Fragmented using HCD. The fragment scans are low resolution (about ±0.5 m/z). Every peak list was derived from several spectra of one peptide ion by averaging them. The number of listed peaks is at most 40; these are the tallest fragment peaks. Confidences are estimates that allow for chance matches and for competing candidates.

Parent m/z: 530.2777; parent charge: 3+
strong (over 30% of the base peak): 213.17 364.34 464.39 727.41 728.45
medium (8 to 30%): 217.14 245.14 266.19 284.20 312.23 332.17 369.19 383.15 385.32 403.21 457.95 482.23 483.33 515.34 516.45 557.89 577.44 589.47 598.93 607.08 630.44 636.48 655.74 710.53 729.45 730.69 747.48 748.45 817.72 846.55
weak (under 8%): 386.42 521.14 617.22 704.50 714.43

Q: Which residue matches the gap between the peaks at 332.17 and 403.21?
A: With a residue mass of 71.04, alanine (A) matches the gap of 71.04.

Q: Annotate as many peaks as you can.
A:
515.34,y4
630.44,y5
727.41,y6
364.34,y6 2+
245.14,b2
332.17,b3
403.21,b4
617.22,b6-H2O
217.14,a2
728.45,y6 13C

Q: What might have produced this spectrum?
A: MISAMTNLPDNILR 99%

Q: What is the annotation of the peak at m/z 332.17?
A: Ion b3 is the peak at m/z 332.17: the first 3 residues (MIS), charge 1+.

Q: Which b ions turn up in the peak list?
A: b2, b3 and b4.

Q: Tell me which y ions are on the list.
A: y4, y5 and y6.